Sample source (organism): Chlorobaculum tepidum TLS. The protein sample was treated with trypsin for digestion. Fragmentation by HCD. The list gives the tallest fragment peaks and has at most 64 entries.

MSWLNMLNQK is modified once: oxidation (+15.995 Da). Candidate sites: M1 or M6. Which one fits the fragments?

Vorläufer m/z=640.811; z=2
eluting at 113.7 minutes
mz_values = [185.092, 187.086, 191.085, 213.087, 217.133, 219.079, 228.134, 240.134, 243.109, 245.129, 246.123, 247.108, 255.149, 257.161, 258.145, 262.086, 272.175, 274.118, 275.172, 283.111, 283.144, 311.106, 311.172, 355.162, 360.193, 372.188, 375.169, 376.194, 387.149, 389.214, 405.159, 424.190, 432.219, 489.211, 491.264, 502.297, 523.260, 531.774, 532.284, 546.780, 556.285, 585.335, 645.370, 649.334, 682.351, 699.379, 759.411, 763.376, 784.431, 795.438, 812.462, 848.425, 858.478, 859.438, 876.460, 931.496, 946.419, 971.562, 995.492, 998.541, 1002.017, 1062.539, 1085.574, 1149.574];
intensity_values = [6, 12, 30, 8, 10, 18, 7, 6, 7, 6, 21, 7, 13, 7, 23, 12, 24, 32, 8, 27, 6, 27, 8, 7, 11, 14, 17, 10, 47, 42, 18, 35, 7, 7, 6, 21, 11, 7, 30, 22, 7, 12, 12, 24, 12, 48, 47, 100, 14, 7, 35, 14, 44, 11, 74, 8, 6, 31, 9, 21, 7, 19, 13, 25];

The location is M6: MSWLNM[Oxidation]LNQK. The modification must be on M6, not on M1, to fit y6+ at 763.376, y7+ at 876.460 and y9+ at 1149.574.

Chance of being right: 99%
Peak labels: {"y6+": 763.376, "y7+": 876.460, "y6-CH4SO+": 699.379, "b3-H2O+": 387.149, "y3+": 389.214, "y7-CH4SO+": 812.462, "a2+": 191.085, "y9+": 1149.574, "y5+": 649.334, "y2-NH3+": 258.145, "y8-CH4SO+": 998.541, "y4+": 502.297, "y8+": 1062.539, "b2+": 219.079, "b3+": 405.159, "internal-LNM[Oxidation]": 375.169, "y3-NH3+": 372.188, "y9-CH4SO+": 1085.574, "y5-CH4SO+": 585.335, "y8-NH3++": 523.260, "y7-NH3+": 859.438, "y2+": 275.172, "y2-H2O+": 257.161, "internal-NM[Oxidation]LN": 489.211, "y8++": 531.774}
Probable co-eluting peptide: M[Oxidation]YLVNLGVSGGR [z=2] - b2+ 311.106, y4+ 376.194, b3+ 424.190, y6+ 532.284, y7+ 645.370, y8+ 759.411, y9+ 858.478, y10+ 971.562